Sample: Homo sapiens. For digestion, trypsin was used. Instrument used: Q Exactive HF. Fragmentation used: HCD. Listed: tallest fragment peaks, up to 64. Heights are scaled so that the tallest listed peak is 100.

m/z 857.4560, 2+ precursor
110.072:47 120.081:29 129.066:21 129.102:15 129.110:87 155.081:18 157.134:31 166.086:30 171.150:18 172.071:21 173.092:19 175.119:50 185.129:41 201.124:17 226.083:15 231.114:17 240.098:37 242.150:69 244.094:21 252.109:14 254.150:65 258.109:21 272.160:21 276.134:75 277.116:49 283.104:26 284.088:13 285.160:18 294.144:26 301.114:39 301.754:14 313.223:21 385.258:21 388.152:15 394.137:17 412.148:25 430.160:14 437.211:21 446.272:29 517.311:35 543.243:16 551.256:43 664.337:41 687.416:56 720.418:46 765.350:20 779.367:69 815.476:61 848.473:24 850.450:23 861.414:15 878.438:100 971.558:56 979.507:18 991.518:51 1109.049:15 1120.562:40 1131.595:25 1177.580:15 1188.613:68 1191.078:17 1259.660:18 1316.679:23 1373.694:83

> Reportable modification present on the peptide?
The answer is yes: carbamidomethylation on C9.

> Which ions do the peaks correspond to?
y(1) 175.119
y(4) 446.272
y(5) 517.311
y(7) 687.416
y(8) 815.476
y(10) 971.558
y(11) 1131.595
y(12) 1188.613
y(13) 1259.660
y(14) 1316.679
y(15) 1373.694
b(2) 185.129
b(3) 242.150
a(2) 157.134
LAS-H2O internal 254.150
LAS internal 272.160

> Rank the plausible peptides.
ALGVGGAGC(cam)GVQGLASLAR (confidence 0.99)

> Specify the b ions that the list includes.
b2 and b3.